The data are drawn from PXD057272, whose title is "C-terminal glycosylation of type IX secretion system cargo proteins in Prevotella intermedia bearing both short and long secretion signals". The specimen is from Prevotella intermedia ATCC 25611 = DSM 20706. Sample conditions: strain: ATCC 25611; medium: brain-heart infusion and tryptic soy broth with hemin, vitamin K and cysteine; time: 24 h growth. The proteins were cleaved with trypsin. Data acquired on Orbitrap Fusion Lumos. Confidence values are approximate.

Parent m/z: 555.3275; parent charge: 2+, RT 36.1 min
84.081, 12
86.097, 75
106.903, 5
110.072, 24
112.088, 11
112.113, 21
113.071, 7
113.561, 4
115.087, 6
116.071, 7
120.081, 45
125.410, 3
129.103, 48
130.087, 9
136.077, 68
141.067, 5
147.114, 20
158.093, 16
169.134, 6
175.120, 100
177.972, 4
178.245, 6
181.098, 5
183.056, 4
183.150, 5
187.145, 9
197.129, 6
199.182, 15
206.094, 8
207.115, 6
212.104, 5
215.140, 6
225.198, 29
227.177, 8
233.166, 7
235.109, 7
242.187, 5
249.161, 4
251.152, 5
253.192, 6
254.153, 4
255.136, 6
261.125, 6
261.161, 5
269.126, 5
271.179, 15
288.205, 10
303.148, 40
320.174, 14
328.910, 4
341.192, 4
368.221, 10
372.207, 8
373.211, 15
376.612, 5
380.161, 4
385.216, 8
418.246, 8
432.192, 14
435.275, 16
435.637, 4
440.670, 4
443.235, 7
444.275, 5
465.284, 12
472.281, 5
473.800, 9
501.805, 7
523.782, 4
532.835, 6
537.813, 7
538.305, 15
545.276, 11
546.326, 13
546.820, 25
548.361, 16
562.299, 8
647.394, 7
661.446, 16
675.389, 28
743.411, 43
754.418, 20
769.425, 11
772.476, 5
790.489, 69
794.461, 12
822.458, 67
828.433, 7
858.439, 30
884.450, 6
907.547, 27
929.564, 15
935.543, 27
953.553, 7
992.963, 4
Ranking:
- YRELLFIR [very strong, 99%]
Chemical formula: C53H84N14O12; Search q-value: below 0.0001; Measured neutral mass: 1108.640 Da
Interpreted peaks: 175.120 [y1]; 288.205 [y2]; 435.275 [y3]; 548.361 [y4]; 661.446 [y5]; 790.489 [y6]; 473.800 [y7++]; 320.174 [b2]; 562.299 [b4]; 675.389 [b5]; 822.458 [b6]; 935.543 [b7]; 158.093 [y1-NH3]; 271.179 [y2-NH3]; 418.246 [y3-NH3]; 772.476 [y6-H2O]; 929.564 [y7-NH3]; 465.284 [y7-NH3++]; 303.148 [b2-NH3]; 432.192 [b3-NH3]; 545.276 [b4-NH3]; 647.394 [a5]; 794.461 [a6]; 907.547 [a7]; 546.326 [precursor-H2O++]; 546.820 [precursor-NH3++]; 199.182 [internal LL-CO]; 227.177 [internal LL]; 233.166 [internal LF-CO]; 261.161 [internal LF]; 86.097 [L/I immonium]; 112.088 [R-NH3 immonium]; 120.081 [F immonium]; 136.077 [Y immonium]